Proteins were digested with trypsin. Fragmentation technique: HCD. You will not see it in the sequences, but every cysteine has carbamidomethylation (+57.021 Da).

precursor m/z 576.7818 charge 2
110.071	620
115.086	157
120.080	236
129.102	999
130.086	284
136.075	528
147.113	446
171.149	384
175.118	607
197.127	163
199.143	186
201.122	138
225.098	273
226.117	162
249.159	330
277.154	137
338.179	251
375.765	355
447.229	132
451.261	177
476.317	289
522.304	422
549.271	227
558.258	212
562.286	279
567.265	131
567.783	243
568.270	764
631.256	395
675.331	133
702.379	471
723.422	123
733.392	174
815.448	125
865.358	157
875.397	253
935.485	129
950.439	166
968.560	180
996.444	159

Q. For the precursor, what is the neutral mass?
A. Subtract 1.00728 from the m/z and multiply the result by 2: 1151.549 Da.

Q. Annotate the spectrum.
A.
immonium F	120.08
y1	175.12
y4	522.30
precursor-H2O 2+	567.78
precursor-NH3 2+	568.27
b5	631.26
b7	865.36
y8	996.44

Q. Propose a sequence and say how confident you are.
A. RNNMDFSIR
P(correct): 0.98

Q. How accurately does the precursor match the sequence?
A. The theoretical value, m/z 576.7826, yields a relative error of -1.3 ppm.